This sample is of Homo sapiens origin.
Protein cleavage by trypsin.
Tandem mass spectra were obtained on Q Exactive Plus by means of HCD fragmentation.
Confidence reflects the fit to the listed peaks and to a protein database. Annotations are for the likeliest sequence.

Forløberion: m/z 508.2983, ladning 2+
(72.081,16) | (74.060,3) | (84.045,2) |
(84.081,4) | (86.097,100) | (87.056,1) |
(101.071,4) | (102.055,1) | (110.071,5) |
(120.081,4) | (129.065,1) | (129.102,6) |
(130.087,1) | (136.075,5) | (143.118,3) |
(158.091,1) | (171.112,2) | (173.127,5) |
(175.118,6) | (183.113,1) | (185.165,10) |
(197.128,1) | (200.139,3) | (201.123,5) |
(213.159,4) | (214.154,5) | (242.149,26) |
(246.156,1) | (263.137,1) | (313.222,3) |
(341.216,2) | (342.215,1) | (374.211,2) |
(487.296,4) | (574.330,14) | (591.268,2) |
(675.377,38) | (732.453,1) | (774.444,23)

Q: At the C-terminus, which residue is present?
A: R, arginine.

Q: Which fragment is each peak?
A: 175.118 y1+ +R, 246.156 y2+ +A, 374.211 y3+ +Q, 487.296 y4+ +L, 574.330 y5+ +S, 675.377 y6+ +T, 774.444 y7+ +V, 129.065 b2+ +AG, 242.149 b3+ +I, 341.216 b4+ +V, 158.091 y1-NH3+, 101.071 a2+, 214.154 a3+, 313.222 a4+, 143.118 int(GI-CO), 171.112 int(GI), 173.127 int(VT-CO), 183.113 int(VT-H2O), 185.165 int(IV-CO), 201.123 int(VT), 213.159 int(IV), 72.081 V immonium, 74.060 T immonium, 84.045 Q-NH3 immonium, 86.097 L/I immonium

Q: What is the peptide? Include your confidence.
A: AGIVTSLQAR
Estimated confidence: 0.99

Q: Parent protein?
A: DNA replication licensing factor MCM2 (MCM2, P49736), residues 614 to 623.

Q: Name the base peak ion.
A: m/z 86.097 is L/I immonium: the immonium ion of leucine or isoleucine.